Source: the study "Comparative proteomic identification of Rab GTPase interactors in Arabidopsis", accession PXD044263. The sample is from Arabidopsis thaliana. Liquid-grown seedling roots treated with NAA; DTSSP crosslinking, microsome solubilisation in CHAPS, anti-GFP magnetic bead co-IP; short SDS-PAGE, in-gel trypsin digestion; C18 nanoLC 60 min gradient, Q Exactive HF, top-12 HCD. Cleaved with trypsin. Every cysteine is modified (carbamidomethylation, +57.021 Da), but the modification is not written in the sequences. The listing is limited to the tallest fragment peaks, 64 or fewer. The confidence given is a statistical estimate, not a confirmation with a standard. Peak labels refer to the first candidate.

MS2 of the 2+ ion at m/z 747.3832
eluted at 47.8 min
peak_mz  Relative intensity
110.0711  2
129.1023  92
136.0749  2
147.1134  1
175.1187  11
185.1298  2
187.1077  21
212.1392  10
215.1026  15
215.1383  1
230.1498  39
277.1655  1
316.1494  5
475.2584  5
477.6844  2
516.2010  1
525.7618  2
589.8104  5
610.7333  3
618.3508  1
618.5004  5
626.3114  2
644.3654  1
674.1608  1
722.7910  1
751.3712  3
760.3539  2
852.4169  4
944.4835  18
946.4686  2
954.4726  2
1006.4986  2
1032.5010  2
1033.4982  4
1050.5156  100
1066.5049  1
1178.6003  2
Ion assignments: y1 175.12, a2 187.11, internal TK-H2O 212.14, b2 215.10, internal TK 230.15, b3 316.15, y4 475.26, y9++ 525.76, y10++ 589.81, y6 751.37, y7 852.42, y9-H2O 1032.50, y9-NH3 1033.50, y9 1050.52, y10 1178.60
Peptide: DVTKPTTFENVSR
Chance of being right: 0.99
Calculated monoisotopic mass: 1492.7522 Da
Observed mass: 1492.752 Da
Specificity: one end was not made by the enzyme